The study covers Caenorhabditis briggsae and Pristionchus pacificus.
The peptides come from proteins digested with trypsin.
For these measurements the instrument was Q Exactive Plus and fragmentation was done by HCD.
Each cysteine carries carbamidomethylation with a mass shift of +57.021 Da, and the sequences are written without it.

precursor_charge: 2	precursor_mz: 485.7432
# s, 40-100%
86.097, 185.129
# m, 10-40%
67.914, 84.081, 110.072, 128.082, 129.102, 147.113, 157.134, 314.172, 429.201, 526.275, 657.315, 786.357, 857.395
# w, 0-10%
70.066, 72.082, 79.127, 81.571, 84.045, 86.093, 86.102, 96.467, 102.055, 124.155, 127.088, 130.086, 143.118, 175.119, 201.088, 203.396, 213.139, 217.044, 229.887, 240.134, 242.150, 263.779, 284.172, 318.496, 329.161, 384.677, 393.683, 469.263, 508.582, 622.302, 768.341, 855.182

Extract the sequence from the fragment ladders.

Precursor (2+) at m/z 485.7432: neutral mass 969.472 Da.

y series | from C-terminus | start H2O + H+ (19.018):
y1 147.113: +128.095 = K
y2 284.172: +137.059 = H
y? 526.275: +242.103 = a gap, perhaps N + Q
y? 657.315: +131.040 = M
y? 786.357: +129.042 = E
y? 857.395: +71.038 = A
The last y ion falls 113.08 short of MH+, which corresponds to L/I

b series, reading in from the N-terminus, initial value a proton (1.007):
b2 185.129: +184.122 = a gap, perhaps A + L/I
b3 314.172: +129.043 = E

What the steps support is LAEM<242.103>HK; they leave the rest open. Each L may be isoleucine.

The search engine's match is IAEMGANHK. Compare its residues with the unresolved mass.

Gap 242.103 -> GAN (242.102)
Calculated mass 969.470 Da; observed 969.472 Da.

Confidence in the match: 0.99
Interpreted peaks:
- 86.097: immonium L/I
- 185.129: b2
- 157.134: a2
- 786.357: y7
- 129.102: y1-H2O
- 84.081: immonium K-NH3
- 857.395: y8
- 657.315: y6
- 314.172: b3
- 526.275: y5
- 110.072: immonium H
- 429.201: y8²⁺
- 147.113: y1
- 384.677: y7-H2O²⁺
- 768.341: y7-H2O
- 393.683: y7²⁺
- 201.088: internal AE
- 102.055: immonium E
- 130.086: y1-NH3
- 284.172: y2
- 329.161: y6²⁺
- 84.045: immonium E-H2O